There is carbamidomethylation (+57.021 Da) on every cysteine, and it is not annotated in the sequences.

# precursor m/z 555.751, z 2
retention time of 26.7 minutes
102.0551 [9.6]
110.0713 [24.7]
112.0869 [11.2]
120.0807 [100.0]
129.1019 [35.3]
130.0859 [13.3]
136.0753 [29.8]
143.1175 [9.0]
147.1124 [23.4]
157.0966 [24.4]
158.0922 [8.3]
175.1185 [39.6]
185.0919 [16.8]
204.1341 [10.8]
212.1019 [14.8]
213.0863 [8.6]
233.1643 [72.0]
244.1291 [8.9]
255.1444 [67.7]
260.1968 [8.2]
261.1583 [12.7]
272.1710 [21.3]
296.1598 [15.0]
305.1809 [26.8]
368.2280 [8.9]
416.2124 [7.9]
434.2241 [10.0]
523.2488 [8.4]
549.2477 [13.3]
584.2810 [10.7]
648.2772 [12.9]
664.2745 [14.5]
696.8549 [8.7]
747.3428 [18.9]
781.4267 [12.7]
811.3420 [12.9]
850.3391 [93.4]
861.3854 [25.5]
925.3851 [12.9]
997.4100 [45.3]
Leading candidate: IFGEDDETGK
Est. probability: 99%
Alternative assignments: n/a
Modifications: none
Formula: C47H71N11O20
Monoisotopic mass: 1109.4877 Da
Intensity explained: 53%
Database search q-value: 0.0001
From protein: Lipoxygenase homology domain-containing protein 1-like (LOC116308302, A0A6P8J4E4)
Residues: 1446-1455
Measured neutral mass: 1109.487 Da
Order taken from the database: G3-E4
Annotated peaks: 147.1124 -> y1, 204.1341 -> y2, 305.1809 -> y3, 434.2241 -> y4, 549.2477 -> y5, 664.2745 -> y6, 850.3391 -> y8, 997.4100 -> y9, 261.1583 -> b2, 129.1019 -> y1-H2O, 130.0859 -> y1-NH3, 416.2124 -> y4-H2O, 233.1643 -> a2, 102.0551 -> immonium E, 120.0807 -> immonium F

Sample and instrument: Organism of origin: Actinia fragacea. Experimental condition: material: nematocysts; extract: SDT buffer protein extract, trypsin digest. Enzymatic digestion was performed using trypsin. Spectra from Q Exactive HF.